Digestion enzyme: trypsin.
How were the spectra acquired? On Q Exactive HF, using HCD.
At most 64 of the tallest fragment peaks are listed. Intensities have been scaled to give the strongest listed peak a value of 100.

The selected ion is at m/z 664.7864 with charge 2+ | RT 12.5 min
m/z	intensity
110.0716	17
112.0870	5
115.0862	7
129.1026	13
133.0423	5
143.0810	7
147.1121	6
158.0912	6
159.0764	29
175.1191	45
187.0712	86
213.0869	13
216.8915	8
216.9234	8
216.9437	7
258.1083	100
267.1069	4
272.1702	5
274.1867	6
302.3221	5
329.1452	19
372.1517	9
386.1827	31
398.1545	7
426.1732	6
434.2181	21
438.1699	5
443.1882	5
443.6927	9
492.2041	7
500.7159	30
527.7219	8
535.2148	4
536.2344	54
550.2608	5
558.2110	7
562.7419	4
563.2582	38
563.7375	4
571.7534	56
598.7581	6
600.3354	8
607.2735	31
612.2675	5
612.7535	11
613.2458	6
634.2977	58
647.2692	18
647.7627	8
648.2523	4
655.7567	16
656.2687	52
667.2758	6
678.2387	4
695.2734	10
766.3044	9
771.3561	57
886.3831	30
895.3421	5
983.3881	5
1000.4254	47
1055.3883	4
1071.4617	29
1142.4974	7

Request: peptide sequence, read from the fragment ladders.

The neutral mass of the precursor (m/z 664.7864, 2+) is 1327.558 Da.

With water plus a proton (19.018) as the starting point, the y ladder from the C-terminus reads:
y1 175.1191: +156.1013 = R
y2 274.1867: +99.0676 = V
y3 434.2181: +160.0314 = C(+57.02)
y4 563.2582: +129.0401 = E
y5 634.2977: +71.0395 = A
y6 771.3561: +137.0584 = H
y7 886.3831: +115.0270 = D
y8 1000.4254: +114.0423 = N
y9 1071.4617: +71.0363 = A
y10 1142.4974: +71.0357 = A
Gap from the last y ion to MH+: 186.07 = a gap, perhaps W, or A + D, or E + G

b series, read from the N-terminus, beginning at a proton (1.007):
b(n) 187.0712: +186.0639 = a gap, perhaps W, or A + D, or E + G
b(n) 258.1083: +71.0371 = A
b(n) 329.1452: +71.0369 = A
b(n) 443.1882: +114.0430 = N
b(n) 558.2110: +115.0228 = D
b(n) 695.2734: +137.0624 = H
b(n) 766.3044: +71.0310 = A
b(n) 1055.3883: +289.0839 = a gap, perhaps C(+57.02) + E
MH+ less water exceeds the last b ion by 255.17, corresponding to a gap, perhaps R + V

Putting the steps together: (186.0639 Da)AANDHAEC[+57.0215]VR. This is not a full sequence.

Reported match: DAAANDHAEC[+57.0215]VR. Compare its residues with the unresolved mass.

- DA: calculated 186.064, observed 186.0639
Its calculated mass is 1327.558 Da, and the precursor gives 1327.558.

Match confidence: 99%
Peak identities:
110.0716 imm(H)
112.0870 imm(R-17)
115.0862 int. AA-28
133.0423 imm(C(cam))
143.0810 int. AA
158.0912 y1-17
159.0764 a2
175.1191 y1
187.0712 b2
258.1083 b3
274.1867 y2
329.1452 b4
372.1517 int. AAND
386.1827 y6^2
434.2181 y3
438.1699 int. ANDH
443.1882 b5
443.6927 y7^2
492.2041 y8-17^2
500.7159 y8^2
527.7219 y9-17^2
536.2344 y9^2
558.2110 b6
563.2582 y4
571.7534 y10^2
598.7581 y11-17^2
607.2735 y11^2
634.2977 y5
656.2687 p-17^2
667.2758 a7
695.2734 b7
766.3044 b8
771.3561 y6
886.3831 y7
1000.4254 y8
1055.3883 b10
1071.4617 y9
1142.4974 y10